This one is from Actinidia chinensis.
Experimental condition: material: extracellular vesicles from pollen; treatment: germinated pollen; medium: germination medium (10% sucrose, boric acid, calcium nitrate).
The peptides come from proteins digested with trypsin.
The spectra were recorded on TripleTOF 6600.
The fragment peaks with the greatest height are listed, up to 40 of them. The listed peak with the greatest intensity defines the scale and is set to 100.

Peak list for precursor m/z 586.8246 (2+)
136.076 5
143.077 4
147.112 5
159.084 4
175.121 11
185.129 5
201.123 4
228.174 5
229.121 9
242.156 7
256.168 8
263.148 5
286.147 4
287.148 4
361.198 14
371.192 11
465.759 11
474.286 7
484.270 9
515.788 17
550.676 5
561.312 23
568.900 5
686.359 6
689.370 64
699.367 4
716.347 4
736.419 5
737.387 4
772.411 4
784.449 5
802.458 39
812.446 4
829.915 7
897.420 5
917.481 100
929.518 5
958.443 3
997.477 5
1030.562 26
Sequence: AAIDIQSLWR
Confidence: 0.99
Mods: none; Calculated mass: 1171.6350 Da; Bond coverage: 8 of 9; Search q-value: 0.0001; Observed mass: 1171.635 Da
Fragment assignments:
  917.481 y7
  689.370 y5
  802.458 y6
  1030.562 y8
  561.312 y4
  515.788 y8^2
  361.198 y2
  175.121 y1
  371.192 b4
  484.270 b5
  256.168 b3
  474.286 y3
  185.129 int. AI
  228.174 a3
  784.449 y6-18
  699.367 b7
  201.123 int. SL
  812.446 b8